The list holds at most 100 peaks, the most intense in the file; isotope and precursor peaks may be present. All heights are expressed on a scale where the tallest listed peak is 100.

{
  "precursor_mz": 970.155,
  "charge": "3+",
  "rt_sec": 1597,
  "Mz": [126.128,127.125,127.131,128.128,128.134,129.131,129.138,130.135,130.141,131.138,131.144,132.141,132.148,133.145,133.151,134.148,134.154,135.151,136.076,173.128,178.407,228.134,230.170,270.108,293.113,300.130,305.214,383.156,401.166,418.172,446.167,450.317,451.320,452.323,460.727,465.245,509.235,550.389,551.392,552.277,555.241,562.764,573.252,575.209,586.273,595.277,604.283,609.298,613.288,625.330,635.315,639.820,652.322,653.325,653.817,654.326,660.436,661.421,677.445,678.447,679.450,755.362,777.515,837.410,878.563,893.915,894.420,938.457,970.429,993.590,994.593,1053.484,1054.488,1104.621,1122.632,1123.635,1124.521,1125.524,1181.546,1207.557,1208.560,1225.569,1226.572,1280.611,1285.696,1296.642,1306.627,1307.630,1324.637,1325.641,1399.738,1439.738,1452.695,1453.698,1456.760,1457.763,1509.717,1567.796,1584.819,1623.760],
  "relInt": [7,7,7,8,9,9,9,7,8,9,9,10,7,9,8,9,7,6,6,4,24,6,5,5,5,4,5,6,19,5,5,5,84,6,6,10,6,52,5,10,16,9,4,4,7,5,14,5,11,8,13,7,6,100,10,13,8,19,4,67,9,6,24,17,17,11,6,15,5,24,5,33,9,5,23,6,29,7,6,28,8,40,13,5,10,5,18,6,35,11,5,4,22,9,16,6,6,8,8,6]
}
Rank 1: [TMTpro]-C[Carbamidomethyl]STPSTDATVQGNYEDTVQVK[TMTpro]
Estimated probability: 99%
Runners-up: none in contention
PTMs: a TMTpro tag on the N-terminus, carbamidomethylation on C1 and a TMTpro tag on K21; Chemical formula: C110[13C]14H200N28[15N]4O45S; Theoretical neutral mass: 2907.4417 Da; From protein: Prostaglandin F2 receptor negative regulator (PTGFRN, Q9P2B2); Position in protein: 119-139; Taxon: Homo sapiens; Precursor neutral mass: 2907.443 Da; Order not fixed by the main ion series: P4-S5
Peak annotations: 653.325 -> b3, 451.320 -> y1, 678.447 -> y3, 550.389 -> y2, 1225.569 -> b9, 1324.637 -> b10, 1053.484 -> b7, 1124.521 -> b8, 1207.557 -> b9-H2O, 993.590 -> y6, 777.515 -> y4, 1122.632 -> y7, 1452.695 -> b11, 661.421 -> y3-NH3, 401.166 -> int PSTD, 1306.627 -> b10-H2O, 837.410 -> b5, 878.563 -> y5, 1456.760 -> y10, 938.457 -> b6, 654.326 -> b3 isotope, 635.315 -> b3-H2O, 1226.572 -> b9 isotope, 1325.641 -> b10 isotope, 465.245 -> b1, 1285.696 -> y8, 132.141 -> reporter ion, 552.277 -> b2, 131.144 -> reporter ion, 679.450 -> y3 isotope, 1054.488 -> b7 isotope, 129.131 -> reporter ion, 1453.698 -> b11 isotope, 133.145 -> reporter ion, 129.138 -> reporter ion, 128.134 -> reporter ion, 134.148 -> reporter ion, 131.138 -> reporter ion, 660.436 -> y3-H2O, 625.330 -> a3, 128.128 -> reporter ion, 1208.560 -> b9-H2O isotope, 1584.819 -> y11, 133.151 -> reporter ion, 130.141 -> reporter ion, 1567.796 -> y11-NH3, 132.148 -> reporter ion, 130.135 -> reporter ion, 126.128 -> reporter ion, 134.154 -> reporter ion, 1125.524 -> b8 isotope, 127.125 -> reporter ion, 127.131 -> reporter ion, 135.151 -> reporter ion, 1457.763 -> y10 isotope, 1307.630 -> b10-H2O isotope, 228.134 -> int VQ, 452.323 -> y1 isotope, 1123.635 -> y7 isotope, 1509.717 -> b12, 136.076 -> Imm-Y, 1623.760 -> b13, 305.214 -> cleaved tag, 1399.738 -> y9, 1104.621 -> y7-H2O, 1296.642 -> a10, 293.113 -> int YE, 994.593 -> y6 isotope, 551.392 -> y2 isotope, 300.130 -> int QGN, 573.252 -> int PSTDAT, 1439.738 -> y10-NH3

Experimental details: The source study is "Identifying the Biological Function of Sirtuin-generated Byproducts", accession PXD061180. Taxon: Homo sapiens. The sample: strain: HCT116; material: cell lysate; extract: soluble fraction after 48-58 °C heat gradient; multiplexed treatments: water control, O-acetyl-ADP-ribose, ADP-ribose, nicotinamide, NAD, AMP (1 mM each). The proteins had been digested by trypsin. Spectra were acquired by HCD fragmentation; the instrument was Orbitrap Fusion Lumos.